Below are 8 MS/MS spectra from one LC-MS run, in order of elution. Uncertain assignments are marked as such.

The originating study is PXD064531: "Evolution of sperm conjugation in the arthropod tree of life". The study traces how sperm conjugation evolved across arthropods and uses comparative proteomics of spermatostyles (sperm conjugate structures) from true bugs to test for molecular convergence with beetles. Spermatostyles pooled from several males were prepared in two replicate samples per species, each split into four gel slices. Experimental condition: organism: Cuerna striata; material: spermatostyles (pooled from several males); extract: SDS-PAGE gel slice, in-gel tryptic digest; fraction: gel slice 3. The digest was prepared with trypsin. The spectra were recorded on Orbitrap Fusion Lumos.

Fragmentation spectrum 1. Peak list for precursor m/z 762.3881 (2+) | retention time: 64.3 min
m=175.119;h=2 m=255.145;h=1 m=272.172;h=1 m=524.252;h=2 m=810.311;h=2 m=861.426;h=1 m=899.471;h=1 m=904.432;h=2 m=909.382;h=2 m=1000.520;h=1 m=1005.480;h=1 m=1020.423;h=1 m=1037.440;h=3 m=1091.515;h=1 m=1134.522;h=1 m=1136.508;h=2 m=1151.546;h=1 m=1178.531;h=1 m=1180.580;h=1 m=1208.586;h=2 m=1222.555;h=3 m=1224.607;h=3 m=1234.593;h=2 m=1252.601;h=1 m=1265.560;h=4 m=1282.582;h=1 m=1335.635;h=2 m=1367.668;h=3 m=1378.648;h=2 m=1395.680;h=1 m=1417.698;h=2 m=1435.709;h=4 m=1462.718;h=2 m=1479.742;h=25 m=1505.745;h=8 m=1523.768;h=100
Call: KLMETPANLMTPR with a sodium ion in place of a proton (+21.982 Da); the site is not settled, probability 40%; something unlisted, probability 60%
Annotation: 1523.768 is precursor, 1265.560 is y11-NH3, 1224.607 is a11, 175.119 is y1, 524.252 is b4, 1234.593 is b11-H2O, 1378.648 is y12-NH3, 1282.582 is y11, 1151.546 is b10, 272.172 is y2, 1000.520 is y9, 899.471 is y8, 1134.522 is b10-NH3, 1395.680 is y12, 1252.601 is b11, 255.145 is y2-NH3

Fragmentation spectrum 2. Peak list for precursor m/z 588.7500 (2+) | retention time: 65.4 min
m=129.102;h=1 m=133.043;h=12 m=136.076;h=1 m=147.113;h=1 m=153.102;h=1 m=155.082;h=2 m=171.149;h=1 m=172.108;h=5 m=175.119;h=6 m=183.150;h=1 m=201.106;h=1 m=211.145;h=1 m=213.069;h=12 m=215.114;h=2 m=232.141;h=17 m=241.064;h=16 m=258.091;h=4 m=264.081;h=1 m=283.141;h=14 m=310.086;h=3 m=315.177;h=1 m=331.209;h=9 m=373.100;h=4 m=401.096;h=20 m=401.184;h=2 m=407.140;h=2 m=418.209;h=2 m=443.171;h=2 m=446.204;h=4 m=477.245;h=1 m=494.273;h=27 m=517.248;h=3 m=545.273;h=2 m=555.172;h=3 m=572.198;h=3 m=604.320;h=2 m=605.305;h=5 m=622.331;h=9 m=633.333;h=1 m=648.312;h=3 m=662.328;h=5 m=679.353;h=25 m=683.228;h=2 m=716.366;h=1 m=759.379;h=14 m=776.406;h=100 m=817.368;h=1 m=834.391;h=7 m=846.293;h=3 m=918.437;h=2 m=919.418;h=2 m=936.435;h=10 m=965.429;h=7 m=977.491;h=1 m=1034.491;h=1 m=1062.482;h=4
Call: C[Pyro-carbamidomethyl]PC[Carbamidomethyl]PGQYVGR, probability 90%
Backbone bonds with an ion: 9 of 9
Annotation: 776.406 is y7, 494.273 is y4, 679.353 is y6, 401.096 is b3, 232.141 is y2, 241.064 is b2, 283.141 is int PGQ, 759.379 is y7-NH3, 133.043 is immonium C(cam), 213.069 is a2, 936.435 is y8, 622.331 is y5, 331.209 is y3, 175.119 is y1, 662.328 is y6-NH3, 605.305 is y5-NH3, 258.091 is int PC[Carbamidomethyl], 373.100 is a3, 446.204 is int PGQY, 555.172 is b5, 517.248 is y9²⁺, 846.293 is b7, 919.418 is y8-NH3, 683.228 is b6, 155.082 is int PG, 443.171 is int C[Carbamidomethyl]PGQ, 215.114 is y2-NH3, 545.273 is int PGQYV, 136.076 is immonium Y, 477.245 is y4-NH3

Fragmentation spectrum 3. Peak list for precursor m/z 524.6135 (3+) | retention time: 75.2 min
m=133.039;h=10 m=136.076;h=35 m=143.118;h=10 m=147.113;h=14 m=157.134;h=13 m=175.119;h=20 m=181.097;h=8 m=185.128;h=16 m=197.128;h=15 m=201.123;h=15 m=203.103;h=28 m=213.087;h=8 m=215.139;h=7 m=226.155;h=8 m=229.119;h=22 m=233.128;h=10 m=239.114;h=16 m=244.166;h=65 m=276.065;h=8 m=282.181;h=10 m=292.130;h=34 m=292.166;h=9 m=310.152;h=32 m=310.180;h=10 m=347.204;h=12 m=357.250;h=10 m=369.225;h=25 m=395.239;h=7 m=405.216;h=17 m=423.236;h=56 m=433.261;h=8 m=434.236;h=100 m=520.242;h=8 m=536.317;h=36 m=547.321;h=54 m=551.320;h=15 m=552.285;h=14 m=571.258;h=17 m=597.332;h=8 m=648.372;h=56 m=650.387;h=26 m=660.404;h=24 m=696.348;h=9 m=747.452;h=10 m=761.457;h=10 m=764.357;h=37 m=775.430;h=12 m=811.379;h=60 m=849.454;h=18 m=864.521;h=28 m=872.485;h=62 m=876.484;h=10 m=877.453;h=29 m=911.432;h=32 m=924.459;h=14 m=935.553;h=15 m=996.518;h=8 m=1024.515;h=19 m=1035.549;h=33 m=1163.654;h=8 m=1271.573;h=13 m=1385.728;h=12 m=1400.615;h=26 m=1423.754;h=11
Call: FPYKYPDIISATR as its M+1 isotope, probability 99%
Backbone bonds with an ion: 9 of 12
From protein: DUF1731 domain-containing protein (g.21720, A0A1B6GMT5)
Annotation: 434.236 is y4, 872.485 is y8, 547.321 is y5, 764.357 is int PYKYPD, 136.076 is immonium Y, 1035.549 is y9, 911.432 is b7, 660.404 is y6, 175.119 is y1, 1024.515 is b8, 552.285 is int PYKY, 347.204 is y3, 775.430 is y7, 1423.754 is y12, 996.518 is a8

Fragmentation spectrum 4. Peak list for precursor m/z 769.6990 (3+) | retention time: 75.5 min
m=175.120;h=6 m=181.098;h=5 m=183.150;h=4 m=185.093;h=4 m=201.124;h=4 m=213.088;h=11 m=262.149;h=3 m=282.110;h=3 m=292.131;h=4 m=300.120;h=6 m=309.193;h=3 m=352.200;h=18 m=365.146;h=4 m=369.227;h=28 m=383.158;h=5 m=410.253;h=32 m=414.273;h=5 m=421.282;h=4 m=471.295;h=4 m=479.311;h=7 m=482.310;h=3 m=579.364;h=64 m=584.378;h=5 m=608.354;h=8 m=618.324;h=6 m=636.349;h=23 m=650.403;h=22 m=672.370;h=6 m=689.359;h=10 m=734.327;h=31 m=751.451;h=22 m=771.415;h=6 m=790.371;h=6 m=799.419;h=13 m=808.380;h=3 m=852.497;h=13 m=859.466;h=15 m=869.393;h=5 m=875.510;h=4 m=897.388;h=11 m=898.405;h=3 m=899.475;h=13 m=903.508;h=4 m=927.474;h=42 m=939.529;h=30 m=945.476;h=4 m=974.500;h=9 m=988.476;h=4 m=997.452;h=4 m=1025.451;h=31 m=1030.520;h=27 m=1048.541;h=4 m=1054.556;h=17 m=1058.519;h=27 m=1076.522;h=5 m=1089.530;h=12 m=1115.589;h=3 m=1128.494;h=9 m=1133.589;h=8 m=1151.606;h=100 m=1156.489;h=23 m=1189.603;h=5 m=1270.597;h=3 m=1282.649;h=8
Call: RLAS[Phospho]PEYQMPDSTTAPLPPR, probability 95%
Backbone bonds with an ion: 13 of 19
Annotation: 1151.606 is y11, 579.364 is y5, 927.474 is b8-H3PO4, 410.253 is b4-H3PO4, 1025.451 is b8, 734.327 is b6, 939.529 is y9, 369.227 is y3, 1058.519 is b9-H3PO4, 1156.489 is b9, 636.349 is b6-H3PO4, 751.451 is y7, 650.403 is y6, 352.200 is y3-NH3, 1054.556 is y10, 799.419 is b7-H3PO4, 852.497 is y8, 213.088 is int PD, 897.388 is b7, 1128.494 is a9, 1282.649 is y12, 1133.589 is y11-H2O, 300.120 is int PDS, 175.120 is y1, 869.393 is a7, 997.452 is a8, 292.131 is int YQ, 185.093 is int PD-CO, 1270.597 is b11-H3PO4, 482.310 is y4, 282.110 is int PDS-H2O

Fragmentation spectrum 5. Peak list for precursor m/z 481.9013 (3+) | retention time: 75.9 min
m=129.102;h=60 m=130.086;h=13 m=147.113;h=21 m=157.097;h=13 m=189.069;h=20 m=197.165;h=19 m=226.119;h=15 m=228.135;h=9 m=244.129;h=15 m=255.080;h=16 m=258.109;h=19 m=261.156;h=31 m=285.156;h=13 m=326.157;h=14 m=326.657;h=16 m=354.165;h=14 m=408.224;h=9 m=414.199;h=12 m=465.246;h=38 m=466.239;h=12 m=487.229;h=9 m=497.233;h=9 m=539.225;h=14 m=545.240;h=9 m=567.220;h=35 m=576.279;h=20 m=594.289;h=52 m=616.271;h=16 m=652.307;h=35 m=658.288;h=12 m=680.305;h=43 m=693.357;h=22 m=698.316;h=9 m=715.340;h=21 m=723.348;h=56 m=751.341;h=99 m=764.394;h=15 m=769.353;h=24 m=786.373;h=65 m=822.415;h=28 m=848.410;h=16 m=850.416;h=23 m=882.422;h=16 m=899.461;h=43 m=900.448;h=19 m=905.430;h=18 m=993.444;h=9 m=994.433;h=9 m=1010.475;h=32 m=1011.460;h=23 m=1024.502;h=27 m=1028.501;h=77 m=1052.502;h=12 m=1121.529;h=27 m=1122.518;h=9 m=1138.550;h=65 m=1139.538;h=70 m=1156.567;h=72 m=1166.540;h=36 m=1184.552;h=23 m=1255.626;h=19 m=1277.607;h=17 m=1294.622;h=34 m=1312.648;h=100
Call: MGVQEIAVEGFNK, carrying a sodium ion in place of a proton (+21.982 Da) at an undetermined site, probability 90%
From protein: Cytosol aminopeptidase (g.23098, A0A1B6G7K8)
Annotation: 1312.648 is y12, 751.341 is b7, 1028.501 is y9, 1156.567 is y10, 1139.538 is y10-NH3, 1138.550 is y10-H2O, 129.102 is y1-H2O, 723.348 is a7, 594.289 is y5, 680.305 is b6, 465.246 is y4, 652.307 is a6, 567.220 is b5, 261.156 is y2, 822.415 is a8, 850.416 is b8, 693.357 is y6, 147.113 is y1, 189.069 is b2, 576.279 is y5-H2O, 1255.626 is y11, 764.394 is y7, 244.129 is y2-NH3, 539.225 is a5, 157.097 is int GV, 285.156 is int GVQ, 130.086 is y1-NH3, 408.224 is y3, 228.135 is int VQ

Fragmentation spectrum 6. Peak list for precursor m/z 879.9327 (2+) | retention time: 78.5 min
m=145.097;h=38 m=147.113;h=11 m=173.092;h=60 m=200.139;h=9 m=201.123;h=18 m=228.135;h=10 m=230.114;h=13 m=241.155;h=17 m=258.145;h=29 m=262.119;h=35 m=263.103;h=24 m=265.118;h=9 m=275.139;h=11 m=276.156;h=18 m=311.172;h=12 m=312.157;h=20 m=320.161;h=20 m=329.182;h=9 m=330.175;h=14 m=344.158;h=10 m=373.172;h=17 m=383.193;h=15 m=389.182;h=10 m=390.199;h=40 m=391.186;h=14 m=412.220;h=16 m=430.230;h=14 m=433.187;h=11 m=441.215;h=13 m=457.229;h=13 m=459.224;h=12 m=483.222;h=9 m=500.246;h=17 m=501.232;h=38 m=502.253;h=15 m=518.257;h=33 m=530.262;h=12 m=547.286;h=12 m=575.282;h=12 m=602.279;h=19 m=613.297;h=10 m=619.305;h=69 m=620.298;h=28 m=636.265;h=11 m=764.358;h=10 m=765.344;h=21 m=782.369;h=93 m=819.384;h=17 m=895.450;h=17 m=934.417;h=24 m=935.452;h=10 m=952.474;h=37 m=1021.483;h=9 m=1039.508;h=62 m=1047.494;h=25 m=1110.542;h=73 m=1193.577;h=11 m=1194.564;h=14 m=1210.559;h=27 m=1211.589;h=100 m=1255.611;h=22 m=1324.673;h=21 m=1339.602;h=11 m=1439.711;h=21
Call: TAFN[Deamidated]LTASGIYTQNEK, probability 95%
Backbone bonds with an ion: 14 of 15
From protein: Cytosol aminopeptidase (g.22067, A0A1B6F8M8)
Annotation: 1211.589 is y11, 782.369 is y6, 1110.542 is y10, 619.305 is y5, 1039.508 is y9, 173.092 is b2, 390.199 is y3, 145.097 is a2, 501.232 is y4-NH3, 952.474 is y8, 518.257 is y4, 258.145 is y2-H2O, 263.103 is int FN[Deamidated], 765.344 is y6-NH3, 1439.711 is y13, 1324.673 is y12, 320.161 is b3, 602.279 is y5-NH3, 276.156 is y2, 895.450 is y7, 373.172 is y3-NH3, 500.246 is y4-H2O, 1194.564 is y11-NH3, 230.114 is int TQ, 530.262 is b5-H2O, 147.113 is y1, 1193.577 is y11-H2O, 344.158 is int TQN, 935.452 is y8-NH3, 764.358 is y6-H2O, 265.118 is int YT, 329.182 is int ASGI

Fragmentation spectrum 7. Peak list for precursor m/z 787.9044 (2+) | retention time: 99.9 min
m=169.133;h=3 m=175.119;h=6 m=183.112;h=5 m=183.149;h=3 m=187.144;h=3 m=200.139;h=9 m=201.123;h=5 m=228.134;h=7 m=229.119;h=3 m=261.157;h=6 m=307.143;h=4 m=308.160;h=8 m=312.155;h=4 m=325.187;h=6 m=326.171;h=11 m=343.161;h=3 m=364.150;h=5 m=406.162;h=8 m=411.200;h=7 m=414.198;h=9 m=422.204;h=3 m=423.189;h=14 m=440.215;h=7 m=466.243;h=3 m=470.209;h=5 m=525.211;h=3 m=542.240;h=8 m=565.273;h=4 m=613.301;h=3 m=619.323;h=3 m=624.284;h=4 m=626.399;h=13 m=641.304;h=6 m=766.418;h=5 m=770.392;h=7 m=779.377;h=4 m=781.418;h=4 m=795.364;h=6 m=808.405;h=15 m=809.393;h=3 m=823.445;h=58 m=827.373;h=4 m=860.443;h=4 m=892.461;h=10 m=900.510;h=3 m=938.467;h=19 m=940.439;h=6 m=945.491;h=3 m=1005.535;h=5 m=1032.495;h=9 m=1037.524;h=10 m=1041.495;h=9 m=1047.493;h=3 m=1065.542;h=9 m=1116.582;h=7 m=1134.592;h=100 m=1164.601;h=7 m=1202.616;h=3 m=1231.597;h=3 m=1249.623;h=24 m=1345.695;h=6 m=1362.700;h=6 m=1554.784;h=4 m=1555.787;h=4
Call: NPLDPVDGPFIFSR as its M+1 isotope, probability 99%
Backbone bonds with an ion: 8 of 13
From protein: LRRCT domain-containing protein (g.28857, A0A1B6FJK1)
Annotation: 1134.592 is y10, 823.445 is y7, 1249.623 is y11, 938.467 is y8, 423.189 is b4-NH3, 326.171 is int PLD, 1037.524 is y9, 308.160 is b3-NH3, 440.215 is b4, 1116.582 is y10-H2O, 325.187 is b3, 1362.700 is y12, 1345.695 is y12-NH3, 175.119 is y1, 201.123 is int LD-CO, 766.418 is y6, 312.155 is int DPV, 229.119 is int LD, 1231.597 is y11-H2O, 422.204 is b4-H2O

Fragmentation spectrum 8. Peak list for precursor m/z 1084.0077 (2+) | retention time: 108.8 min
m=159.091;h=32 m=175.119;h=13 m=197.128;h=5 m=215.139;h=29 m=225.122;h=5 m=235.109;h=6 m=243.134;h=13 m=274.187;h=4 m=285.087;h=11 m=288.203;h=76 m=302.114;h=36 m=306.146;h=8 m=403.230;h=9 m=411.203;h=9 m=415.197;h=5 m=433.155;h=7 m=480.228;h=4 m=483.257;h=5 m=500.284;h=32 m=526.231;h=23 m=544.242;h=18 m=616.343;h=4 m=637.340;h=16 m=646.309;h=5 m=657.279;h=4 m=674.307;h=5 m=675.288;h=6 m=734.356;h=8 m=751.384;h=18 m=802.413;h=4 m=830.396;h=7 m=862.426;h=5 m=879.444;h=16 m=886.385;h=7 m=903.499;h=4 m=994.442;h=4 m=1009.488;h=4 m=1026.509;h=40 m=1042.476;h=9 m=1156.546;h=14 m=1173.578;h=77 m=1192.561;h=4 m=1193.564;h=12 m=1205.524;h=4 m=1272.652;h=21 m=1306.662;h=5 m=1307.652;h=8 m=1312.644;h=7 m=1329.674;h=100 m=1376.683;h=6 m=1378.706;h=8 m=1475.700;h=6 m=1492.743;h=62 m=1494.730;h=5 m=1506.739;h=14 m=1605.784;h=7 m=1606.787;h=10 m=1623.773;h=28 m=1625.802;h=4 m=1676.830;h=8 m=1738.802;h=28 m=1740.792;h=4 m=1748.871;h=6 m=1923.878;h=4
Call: E[Methyl]VWDMYGVFFQNHPDLR, probability 90%
Backbone bonds with an ion: 15 of 16
From protein: NADH dehydrogenase [ubiquinone] iron-sulfur protein 3, mitochondrial (g.18776, A0A1B6ERE2)
Annotation: 1329.674 is y11, 1173.578 is y9, 288.203 is y2, 1492.743 is y12, 1026.509 is y8, 302.114 is int WD, 500.284 is y4, 159.091 is immonium W, 215.139 is a2, 1623.773 is y13, 1738.802 is y14, 526.231 is b4-H2O, 1272.652 is y10, 751.384 is y6, 544.242 is b4, 879.444 is y7, 637.340 is y5, 1156.546 is y9-NH3, 175.119 is y1, 243.134 is b2, 1606.787 is y13-H2O+i, 403.230 is y3, 411.203 is b3-H2O, 734.356 is y6-NH3, 433.155 is int WDM, 1605.784 is y13-H2O, 1312.644 is y11-NH3, 675.288 is b5, 1475.700 is y12-NH3, 862.426 is y7-NH3, 483.257 is y4-NH3, 225.122 is b2-H2O, 994.442 is b8, 657.279 is b5-H2O, 1009.488 is y8-NH3